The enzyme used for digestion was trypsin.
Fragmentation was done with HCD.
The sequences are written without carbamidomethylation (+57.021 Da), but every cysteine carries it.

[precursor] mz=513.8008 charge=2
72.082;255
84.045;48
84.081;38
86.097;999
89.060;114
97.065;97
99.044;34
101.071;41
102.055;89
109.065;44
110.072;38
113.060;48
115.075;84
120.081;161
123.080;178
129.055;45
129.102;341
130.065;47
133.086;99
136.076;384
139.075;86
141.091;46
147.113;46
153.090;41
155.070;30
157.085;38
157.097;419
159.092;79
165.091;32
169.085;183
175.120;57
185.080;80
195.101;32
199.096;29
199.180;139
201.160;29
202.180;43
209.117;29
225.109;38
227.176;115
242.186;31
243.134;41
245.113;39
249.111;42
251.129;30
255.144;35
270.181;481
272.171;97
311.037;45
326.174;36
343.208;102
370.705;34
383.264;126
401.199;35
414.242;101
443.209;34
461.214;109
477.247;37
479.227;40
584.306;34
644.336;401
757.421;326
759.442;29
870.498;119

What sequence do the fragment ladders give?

The 2+ precursor at m/z 513.8008 corresponds to a neutral mass of 1025.587 Da.

In the y series, reading runs from the C-terminus and begins at water plus a proton (19.018):
y1 175.120: +156.102 = R
y2 272.171: +97.051 = P
y3 343.208: +71.037 = A
y4 414.242: +71.034 = A
y6 644.336: +230.094 = maybe E + T, or M + V; order not shown
y7 757.421: +113.085 = L/I
y8 870.498: +113.077 = L/I
Gap between the last y ion and the whole peptide (MH+): 156.10 = maybe R, or G + V; order not shown

Reading the b ions from the N-terminus, with a proton (1.007) as the start:
b(n) 157.097: +156.090 = maybe R, or G + V; order not shown
b(n) 270.181: +113.084 = L/I
b(n) 383.264: +113.083 = L/I

So far the sequence reads [156.090 Da]LL[230.094 Da]AAPR, with masses in place of the unread parts. L is written for L/I.

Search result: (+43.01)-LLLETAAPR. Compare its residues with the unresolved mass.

The gap of 156.090 is (+43.01)-L, calculated 156.090.
The gap of 230.094 is ET, calculated 230.090.
Its calculated mass is 1025.587 Da, and the precursor gives 1025.587.

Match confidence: very high
Peak identities: 175.120 = y1; 272.171 = y2; 343.208 = y3; 414.242 = y4; 644.336 = y6; 757.421 = y7; 870.498 = y8; 157.097 = b1; 270.181 = b2; 383.264 = b3; 255.144 = y2-NH3; 370.705 = y7-NH3^2; 129.102 = a1; 242.186 = a2; 199.180 = int LL-CO; 227.176 = int LL; 243.134 = int LE; 84.045 = Imm-E-H2O; 86.097 = Imm-L/I; 102.055 = Imm-E